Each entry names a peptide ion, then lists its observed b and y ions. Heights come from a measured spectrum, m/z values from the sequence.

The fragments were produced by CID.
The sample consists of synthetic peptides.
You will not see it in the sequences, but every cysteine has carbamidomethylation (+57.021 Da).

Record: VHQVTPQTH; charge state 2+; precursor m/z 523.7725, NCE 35
156.077 = 3 "y1"
237.135 = 60 "b2"
257.124 = 5 "y2"
365.193 = 26 "b3"
405.709 = 4 "y7 2+"
446.238 = 100 "b8 2+"
464.262 = 15 "b4"
474.238 = 34 "y8 2+"
482.236 = 29 "y4"
565.309 = 16 "b5"
583.283 = 23 "y5"
682.352 = 21 "y6"
790.421 = 4 "b7"
810.410 = 44 "y7"
891.468 = 7 "b8"

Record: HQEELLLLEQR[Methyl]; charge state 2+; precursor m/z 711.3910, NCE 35
266.125 = 20 "b2"
317.193 = 25 "y2"
395.167 = 5 "b3"
446.236 = 22 "y3"
524.210 = 11 "b4"
559.320 = 38 "y4"
637.294 = 15 "b5"
642.862 = 12 "y10 2+"
672.404 = 45 "y5"
750.378 = 19 "b6"
785.488 = 33 "y6"
863.462 = 23 "b7"
898.572 = 22 "y7"
976.546 = 18 "b8"
1027.615 = 31 "y8"
1105.589 = 22 "b9"
1156.657 = 100 "y9"
1233.647 = 4 "b10"
1284.716 = 19 "y10"

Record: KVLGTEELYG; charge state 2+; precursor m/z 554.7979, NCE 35
228.171 = 4 "b2"
239.103 = 38 "y2"
341.255 = 10 "b3"
352.187 = 4 "y3"
398.276 = 4 "b4"
435.750 = 12 "b8 2+"
481.229 = 6 "y4"
499.324 = 26 "b5"
517.282 = 100 "b9 2+"
610.272 = 13 "y5"
628.366 = 6 "b6"
711.320 = 2 "y6"
757.409 = 10 "b7"
768.341 = 10 "y7"
870.493 = 89 "b8"
881.425 = 10 "y8"

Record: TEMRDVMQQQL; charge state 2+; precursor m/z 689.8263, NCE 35
260.160 = 8 "y2"
388.219 = 10 "y3"
432.191 = 2 "b7 2+"
496.220 = 3 "b8 2+"
509.261 = 4 "y8 2+"
516.278 = 14 "y4"
518.239 = 10 "b4"
560.250 = 15 "b9 2+"
574.781 = 9 "y9 2+"
624.279 = 100 "b10 2+"
633.266 = 10 "b5"
647.318 = 18 "y5"
732.334 = 22 "b6"
746.387 = 3 "y6"
861.413 = 4 "y7"
863.375 = 30 "b7"
991.434 = 25 "b8"
1017.515 = 3 "y8"
1119.492 = 19 "b9"
1148.555 = 2 "y9"

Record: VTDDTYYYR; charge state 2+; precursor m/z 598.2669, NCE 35
175.119 = 5 "y1"
201.123 = 19 "b2"
316.150 = 4 "b3"
338.182 = 19 "y2"
431.177 = 13 "b4"
498.209 = 4 "y7 2+"
501.246 = 31 "y3"
532.225 = 17 "b5"
548.733 = 29 "y8 2+"
664.309 = 32 "y4"
695.288 = 12 "b6"
765.357 = 27 "y5"
858.352 = 6 "b7"
880.384 = 20 "y6"
995.411 = 100 "y7"
1021.415 = 5 "b8"
1096.458 = 17 "y8"

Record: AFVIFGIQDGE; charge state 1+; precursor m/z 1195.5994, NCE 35
431.265 = 6 "b4"
448.167 = 5 "y4"
561.251 = 8 "y5"
578.334 = 16 "b5"
618.273 = 23 "y6"
635.355 = 43 "b6"
748.439 = 100 "b7"
765.341 = 57 "y7"
876.498 = 26 "b8"
878.425 = 32 "y8"
977.494 = 10 "y9"
991.525 = 45 "b9"
1048.546 = 27 "b10"

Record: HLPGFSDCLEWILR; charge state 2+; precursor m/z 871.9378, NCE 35
251.150 = 8 "b2"
552.293 = 1 "b5"
587.366 = 4 "y4"
716.409 = 1 "y5"
746.866 = 74 "y12 2+"
754.352 = 4 "b7"
803.408 = 19 "y13 2+"
829.493 = 4 "y6"
989.524 = 7 "y7"
1104.551 = 2 "y8"
1156.509 = 3 "b10"
1191.583 = 4 "y9"
1395.673 = 2 "y11"
1492.725 = 100 "y12"

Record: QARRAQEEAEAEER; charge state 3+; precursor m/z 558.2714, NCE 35
175.119 = 5 "y1"
304.162 = 34 "y2"
356.204 = 1 "b3"
420.725 = 6 "b7 2+"
433.204 = 2 "y3"
485.247 = 9 "b8 2+"
504.241 = 11 "y4"
512.305 = 3 "b4"
520.765 = 4 "b9 2+"
585.286 = 11 "b10 2+"
620.805 = 12 "b11 2+"
633.284 = 4 "y5"
659.305 = 2 "y11 2+"
685.326 = 100 "b12 2+"
704.321 = 10 "y6"
737.356 = 1 "y12 2+"
749.848 = 28 "b13 2+"
833.364 = 5 "y7"
962.406 = 1 "y8"

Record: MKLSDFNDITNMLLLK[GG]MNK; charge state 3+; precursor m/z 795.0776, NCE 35
260.143 = 11 "b2"
261.156 = 21 "y2"
288.147 = 10 "b5 2+"
317.671 = 4 "y4 2+"
361.681 = 6 "b6 2+"
373.227 = 11 "b3"
374.213 = 18 "y5 2+"
392.196 = 23 "y3"
418.702 = 6 "b7 2+"
430.755 = 11 "y6 2+"
460.259 = 9 "b4"
476.216 = 6 "b8 2+"
487.297 = 14 "y7 2+"
532.758 = 8 "b9 2+"
552.817 = 12 "y8 2+"
575.286 = 52 "b5"
583.282 = 15 "b10 2+"
609.839 = 23 "y9 2+"
634.334 = 58 "y4"
640.303 = 26 "b11 2+"
660.362 = 46 "y10 2+"
705.823 = 72 "b12 2+"
716.904 = 30 "y11 2+"
722.354 = 31 "b6"
747.418 = 71 "y5"
762.365 = 48 "b13 2+"
774.418 = 45 "y12 2+"
818.907 = 23 "b14 2+"
831.439 = 17 "y13 2+"
836.397 = 9 "b7"
860.502 = 77 "y6"
875.449 = 36 "b15 2+"
904.974 = 58 "y14 2+"
951.424 = 26 "b8"
962.487 = 17 "y15 2+"
973.586 = 44 "y7"
996.518 = 58 "b16 2+"
1006.003 = 57 "y16 2+"
1062.039 = 73 "b17 2+"
1062.545 = 100 "y17 2+"
1064.508 = 21 "b9"
1104.627 = 14 "y8"
1119.060 = 20 "b18 2+"
1126.593 = 11 "y18 2+"
1165.556 = 11 "b10"
1218.670 = 9 "y9"
1279.599 = 8 "b11"
1319.717 = 5 "y10"
1410.639 = 8 "b12"
1432.802 = 2 "y11"
1523.723 = 4 "b13"
1547.828 = 2 "y12"
1636.807 = 3 "b14"
1749.891 = 5 "b15"

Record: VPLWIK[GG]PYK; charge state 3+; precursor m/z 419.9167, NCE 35
147.113 = 3 "y1"
197.128 = 4 "b2"
204.118 = 3 "y3 2+"
310.213 = 6 "b3"
325.187 = 18 "y4 2+"
381.729 = 25 "y5 2+"
407.229 = 100 "y3"
426.261 = 12 "b6 2+"
474.787 = 4 "b7 2+"
496.292 = 11 "b4"
531.311 = 8 "y7 2+"
556.319 = 8 "b8 2+"
579.837 = 42 "y8 2+"
609.376 = 29 "b5"
649.367 = 12 "y4"
762.451 = 2 "y5"
851.514 = 1 "b6"
948.567 = 1 "b7"

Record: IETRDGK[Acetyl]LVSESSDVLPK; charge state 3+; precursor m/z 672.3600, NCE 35
228.663 = 2 "y4 2+"
243.134 = 3 "b2"
244.166 = 27 "y2"
286.176 = 2 "y5 2+"
308.158 = 1 "b5 2+"
329.692 = 1 "y6 2+"
344.182 = 2 "b3"
357.250 = 16 "y3"
373.208 = 3 "y7 2+"
421.722 = 8 "b7 2+"
437.729 = 5 "y8 2+"
456.318 = 8 "y4"
478.264 = 37 "b8 2+"
481.245 = 5 "y9 2+"
500.283 = 5 "b4"
527.798 = 65 "b9 2+"
530.780 = 11 "y10 2+"
571.345 = 37 "y5"
587.322 = 13 "y11 2+"
615.310 = 7 "b5"
635.836 = 28 "b11 2+"
658.377 = 27 "y6"
679.352 = 1 "b12 2+"
700.885 = 3 "y13 2+"
722.868 = 4 "b13 2+"
745.409 = 42 "y7"
758.399 = 2 "y14 2+"
780.381 = 14 "b14 2+"
829.915 = 42 "b15 2+"
836.449 = 2 "y15 2+"
842.437 = 31 "b7"
874.452 = 31 "y8"
886.457 = 100 "b16 2+"
934.984 = 11 "b17 2+"
951.494 = 4 "y17 2+"
955.521 = 18 "b8"
961.484 = 79 "y9"
1054.589 = 9 "b9"
1060.552 = 14 "y10"
1141.621 = 1 "b10"
1173.636 = 3 "y11"

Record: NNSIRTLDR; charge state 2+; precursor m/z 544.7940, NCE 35
175.119 = 31 "y1"
229.093 = 5 "b2"
290.146 = 2 "y2"
316.125 = 2 "b3"
387.235 = 3 "y6 2+"
403.230 = 3 "y3"
430.751 = 5 "y7 2+"
487.773 = 5 "y8 2+"
504.278 = 10 "y4"
585.310 = 4 "b5"
686.358 = 3 "b6"
799.442 = 4 "b7"
914.469 = 100 "b8"